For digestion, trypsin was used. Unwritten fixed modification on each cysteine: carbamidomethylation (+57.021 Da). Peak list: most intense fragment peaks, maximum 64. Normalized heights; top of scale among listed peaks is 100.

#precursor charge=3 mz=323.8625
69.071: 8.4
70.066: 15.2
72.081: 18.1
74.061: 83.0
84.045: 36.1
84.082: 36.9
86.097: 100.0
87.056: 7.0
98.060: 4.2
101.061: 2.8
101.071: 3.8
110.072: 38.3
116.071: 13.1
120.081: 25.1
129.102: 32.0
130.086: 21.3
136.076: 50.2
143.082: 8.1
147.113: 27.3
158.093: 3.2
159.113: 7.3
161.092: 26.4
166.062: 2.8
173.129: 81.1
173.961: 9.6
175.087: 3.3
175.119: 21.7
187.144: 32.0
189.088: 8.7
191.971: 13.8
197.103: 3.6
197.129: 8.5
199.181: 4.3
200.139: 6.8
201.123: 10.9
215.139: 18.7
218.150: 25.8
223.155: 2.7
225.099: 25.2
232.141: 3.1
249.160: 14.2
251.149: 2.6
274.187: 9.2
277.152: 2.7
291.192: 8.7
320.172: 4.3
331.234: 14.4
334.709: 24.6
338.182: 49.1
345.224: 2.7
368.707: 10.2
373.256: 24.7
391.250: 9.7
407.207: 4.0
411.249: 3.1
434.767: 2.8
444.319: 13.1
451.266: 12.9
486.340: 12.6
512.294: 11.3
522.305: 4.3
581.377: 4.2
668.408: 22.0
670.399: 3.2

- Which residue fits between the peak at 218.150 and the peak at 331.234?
  That is a gap of 113.084, so it matches leucine or isoleucine (L/I) (residue mass 113.084).

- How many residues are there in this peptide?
  9 amino acid residues.

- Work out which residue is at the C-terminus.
  K, lysine.

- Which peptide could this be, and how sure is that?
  {"TSISHIIAK": 0.99}

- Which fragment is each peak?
  74.061	y(1) 2+
84.082	K-NH3 immonium
86.097	L/I immonium
110.072	H immonium
129.102	y(1)-H2O
130.086	y(1)-NH3
147.113	y(1)
161.092	a(2)
189.088	b(2)
200.139	y(2)-H2O
201.123	y(2)-NH3
218.150	y(2)
291.192	y(5) 2+
320.172	ISH-H2O internal
331.234	y(3)
334.709	y(6) 2+
338.182	ISH internal
391.250	y(7) 2+
434.767	y(8) 2+
444.319	y(4)
451.266	ISHI internal
581.377	y(5)
668.408	y(6)